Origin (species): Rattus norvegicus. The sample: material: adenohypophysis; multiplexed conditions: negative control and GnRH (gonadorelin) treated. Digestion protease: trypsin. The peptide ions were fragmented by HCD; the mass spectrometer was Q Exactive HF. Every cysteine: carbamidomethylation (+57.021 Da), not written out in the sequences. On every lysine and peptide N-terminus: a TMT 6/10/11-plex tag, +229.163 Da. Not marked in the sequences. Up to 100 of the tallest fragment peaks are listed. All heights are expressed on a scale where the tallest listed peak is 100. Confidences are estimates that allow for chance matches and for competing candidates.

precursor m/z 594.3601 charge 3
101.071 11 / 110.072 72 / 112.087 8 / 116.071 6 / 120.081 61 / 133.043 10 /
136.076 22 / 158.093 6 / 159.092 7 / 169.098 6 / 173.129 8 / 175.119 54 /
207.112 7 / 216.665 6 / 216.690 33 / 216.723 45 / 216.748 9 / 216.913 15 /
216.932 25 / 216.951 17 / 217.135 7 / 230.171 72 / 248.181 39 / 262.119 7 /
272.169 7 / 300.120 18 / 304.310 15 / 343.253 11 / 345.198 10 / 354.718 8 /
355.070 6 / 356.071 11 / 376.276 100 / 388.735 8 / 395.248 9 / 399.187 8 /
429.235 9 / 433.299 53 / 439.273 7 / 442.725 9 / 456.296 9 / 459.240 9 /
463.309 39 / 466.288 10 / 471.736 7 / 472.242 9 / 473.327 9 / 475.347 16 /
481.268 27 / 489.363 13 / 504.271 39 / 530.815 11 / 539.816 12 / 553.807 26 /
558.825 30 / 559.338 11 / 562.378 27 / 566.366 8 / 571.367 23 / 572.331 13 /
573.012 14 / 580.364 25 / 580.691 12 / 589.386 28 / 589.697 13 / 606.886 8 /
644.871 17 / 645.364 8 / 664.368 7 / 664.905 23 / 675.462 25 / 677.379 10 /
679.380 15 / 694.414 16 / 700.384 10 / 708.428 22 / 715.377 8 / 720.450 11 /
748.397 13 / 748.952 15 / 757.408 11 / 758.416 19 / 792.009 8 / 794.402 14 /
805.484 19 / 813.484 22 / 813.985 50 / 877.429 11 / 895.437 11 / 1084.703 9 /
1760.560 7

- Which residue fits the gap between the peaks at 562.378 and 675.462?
  The gap is 113.084, which matches leucine or isoleucine (L/I), residue mass 113.084.

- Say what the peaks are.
  376.276	y1+ +K
463.309	y2+ +S
562.378	y3+ +V
675.462	y4+ +I
343.253	b1+ +I
571.367	b3+ +VE
708.428	b4+ +H
354.718	b4++
805.484	b5+ +P
504.271	b7++ +SD
553.807	b8++ +V
300.120	int. PSD
399.187	int. PSDV
110.072	immonium H
230.171	tag ion

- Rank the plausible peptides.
  IVEHPSDVIVSK (prob. 99%)

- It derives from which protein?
  Roundabout guidance receptor 2 (Robo2, A0ABK0LCL0), residues 33 to 44.

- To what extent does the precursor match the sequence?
  Calc. m/z 594.3573, error +4.7 ppm.

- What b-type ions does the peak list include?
  b1, b3, b4, b5, b7 and b8.